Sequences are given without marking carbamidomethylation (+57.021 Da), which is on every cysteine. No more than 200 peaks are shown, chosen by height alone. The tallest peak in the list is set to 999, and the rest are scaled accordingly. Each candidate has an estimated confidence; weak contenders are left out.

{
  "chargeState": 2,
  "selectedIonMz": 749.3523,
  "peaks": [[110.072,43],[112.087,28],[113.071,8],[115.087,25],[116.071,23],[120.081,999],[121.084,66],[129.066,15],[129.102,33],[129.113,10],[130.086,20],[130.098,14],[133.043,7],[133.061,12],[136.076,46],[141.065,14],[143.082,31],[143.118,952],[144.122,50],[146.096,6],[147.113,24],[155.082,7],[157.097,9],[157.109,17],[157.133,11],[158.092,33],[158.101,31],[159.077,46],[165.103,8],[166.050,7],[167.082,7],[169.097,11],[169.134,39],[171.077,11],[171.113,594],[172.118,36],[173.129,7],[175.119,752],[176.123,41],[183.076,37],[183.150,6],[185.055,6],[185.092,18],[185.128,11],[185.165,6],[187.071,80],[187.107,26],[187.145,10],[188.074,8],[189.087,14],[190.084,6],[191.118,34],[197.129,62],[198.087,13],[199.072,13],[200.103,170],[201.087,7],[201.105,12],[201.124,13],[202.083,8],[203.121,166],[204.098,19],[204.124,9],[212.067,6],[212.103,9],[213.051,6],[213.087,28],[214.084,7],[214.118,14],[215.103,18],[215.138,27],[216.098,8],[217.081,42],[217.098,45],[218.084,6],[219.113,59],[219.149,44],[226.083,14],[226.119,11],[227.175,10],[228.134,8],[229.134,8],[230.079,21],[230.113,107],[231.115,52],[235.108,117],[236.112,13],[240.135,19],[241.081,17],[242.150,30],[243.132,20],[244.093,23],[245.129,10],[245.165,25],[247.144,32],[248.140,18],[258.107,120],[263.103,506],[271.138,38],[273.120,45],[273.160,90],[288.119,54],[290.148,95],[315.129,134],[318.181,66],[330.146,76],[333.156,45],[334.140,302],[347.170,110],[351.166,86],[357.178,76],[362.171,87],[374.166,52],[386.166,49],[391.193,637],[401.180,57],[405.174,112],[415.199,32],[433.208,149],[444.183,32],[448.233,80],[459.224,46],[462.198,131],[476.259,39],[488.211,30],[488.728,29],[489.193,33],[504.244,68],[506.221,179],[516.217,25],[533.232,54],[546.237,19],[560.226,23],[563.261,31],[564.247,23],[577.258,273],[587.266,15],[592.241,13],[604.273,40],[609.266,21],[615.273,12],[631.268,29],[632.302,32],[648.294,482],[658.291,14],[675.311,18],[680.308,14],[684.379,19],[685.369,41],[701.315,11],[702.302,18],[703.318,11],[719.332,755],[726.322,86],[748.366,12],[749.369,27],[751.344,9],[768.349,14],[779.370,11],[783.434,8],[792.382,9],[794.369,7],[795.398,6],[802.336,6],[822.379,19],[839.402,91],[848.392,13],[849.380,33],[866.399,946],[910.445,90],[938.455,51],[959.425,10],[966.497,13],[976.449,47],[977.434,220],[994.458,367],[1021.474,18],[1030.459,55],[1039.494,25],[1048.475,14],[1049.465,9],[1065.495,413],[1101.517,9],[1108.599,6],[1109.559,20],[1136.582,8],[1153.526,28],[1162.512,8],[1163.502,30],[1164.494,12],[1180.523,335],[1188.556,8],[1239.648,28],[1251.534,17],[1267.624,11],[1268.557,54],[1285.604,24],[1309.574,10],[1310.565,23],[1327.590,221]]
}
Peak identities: 112.087 R-NH3 immonium; 115.087 AA-CO internal; 120.081 F immonium; 121.084 F immonium M+1; 129.113 R immonium; 143.082 AA internal; 143.118 a2; 144.122 a2 M+1; 157.109 y1-H2O; 158.092 y1-NH3; 159.077 DA-CO internal; 171.113 b2; 172.118 b2 M+1; 175.119 y1; 176.123 y1 M+1; 187.071 DA internal; 188.074 DA internal M+1; 189.087 DT-CO internal; 191.118 FA-CO internal; 199.072 DT-H2O internal; 200.103 AQ internal; 201.105 AQ internal M+1; 214.118 AAA internal; 217.081 DT internal; 218.084 DT internal M+1; 219.113 FA internal; 219.149 VF-CO internal; 235.108 FD-CO internal; 236.112 FD-CO internal M+1; 247.144 VF internal; 258.107 AAD internal; 263.103 FD internal; 273.120 y2-NH3; 288.119 ADT internal; 290.148 y2; 315.129 DAQ internal; 318.181 b3; 334.140 FDA internal; 347.170 AQF internal; 351.166 y7-H2O++; 362.171 VFD internal; 374.166 y3-NH3; 391.193 y3; 415.199 b4-H2O; 433.208 b4; 462.198 FDAQ internal; 488.211 y4-H2O; 488.728 y9-H2O++; 489.193 y4-NH3; 504.244 b5; 506.221 y4; 560.226 y5-NH3; 577.258 y5; 615.273 b6-NH3; 631.268 y6-NH3; 632.302 b6; 648.294 y6; 701.315 y7-H2O; 702.302 y7-NH3; 719.332 y7; 779.370 b7; 848.392 y8-H2O; 849.380 y8-NH3; 866.399 y8; 976.449 y9-H2O; 977.434 y9-NH3; 994.458 y9; 1048.475 y10-NH3; 1065.495 y10; 1162.512 y11-H2O; 1163.502 y11-NH3; 1180.523 y11; 1309.574 y12-H2O; 1310.565 y12-NH3; 1327.590 y12
Assignment: AVFDAQFAAADTDR (0.99)
Modified residues: none
Theoretical neutral mass: 1496.6896 Da
Mass error: +0.3 ppm
Explained intensity: 78%
Bond coverage: 12 of 13
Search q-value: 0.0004
Order taken from the database: A1-V2

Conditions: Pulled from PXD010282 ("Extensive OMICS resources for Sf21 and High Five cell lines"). Species in the dataset: Spodoptera frugiperda and Trichoplusia ni. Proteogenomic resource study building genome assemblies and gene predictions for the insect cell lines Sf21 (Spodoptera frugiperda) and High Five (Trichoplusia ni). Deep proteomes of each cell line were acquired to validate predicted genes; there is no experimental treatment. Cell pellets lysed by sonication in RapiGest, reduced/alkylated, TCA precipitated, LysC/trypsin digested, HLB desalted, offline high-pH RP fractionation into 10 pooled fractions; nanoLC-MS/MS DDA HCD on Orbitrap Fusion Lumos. Conditions of this sample: strain: Sf21; material: cells; extract: tryptic peptides, high pH reversed-phase prefractionated; method: MaxQuant Andromeda peak list, HCD FTMS. Digestion: trypsin. Fragment m/z values are singly charged equivalents where a charge could be assigned, and as recorded otherwise.